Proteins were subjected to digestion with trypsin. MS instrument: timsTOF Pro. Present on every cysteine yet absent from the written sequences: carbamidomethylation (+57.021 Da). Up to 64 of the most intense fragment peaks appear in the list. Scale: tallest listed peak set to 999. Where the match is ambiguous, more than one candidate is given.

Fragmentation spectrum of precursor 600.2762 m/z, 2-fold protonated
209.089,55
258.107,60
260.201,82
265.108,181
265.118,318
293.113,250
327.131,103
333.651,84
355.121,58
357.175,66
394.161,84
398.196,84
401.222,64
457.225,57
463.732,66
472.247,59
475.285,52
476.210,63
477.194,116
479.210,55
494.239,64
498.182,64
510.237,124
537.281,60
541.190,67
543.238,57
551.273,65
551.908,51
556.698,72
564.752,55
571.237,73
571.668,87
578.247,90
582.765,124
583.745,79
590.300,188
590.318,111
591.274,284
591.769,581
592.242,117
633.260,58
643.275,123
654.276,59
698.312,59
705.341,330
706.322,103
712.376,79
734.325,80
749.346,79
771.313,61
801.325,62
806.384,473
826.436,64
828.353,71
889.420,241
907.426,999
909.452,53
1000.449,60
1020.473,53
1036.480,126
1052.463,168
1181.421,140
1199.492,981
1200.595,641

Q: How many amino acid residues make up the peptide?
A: Residues: 11.

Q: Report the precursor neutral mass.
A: Multiplying (m/z − 1.00728) by 2 gives a neutral mass of 1198.538 Da.

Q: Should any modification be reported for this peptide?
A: No, there is none to report.

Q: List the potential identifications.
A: YETTDDGSIAK
Probability: 99%

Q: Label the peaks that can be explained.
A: y5 = 475.285, y6 = 590.318, y7 = 705.341, y8 = 806.384, y9 = 907.426, y10 = 1036.480, b2 = 293.113, b3 = 394.161, y9-18 = 889.420, y10-17^2+ = 510.237, b4-18 = 477.194, a2 = 265.118, parent-18^2+ = 591.274, parent-17^2+ = 591.769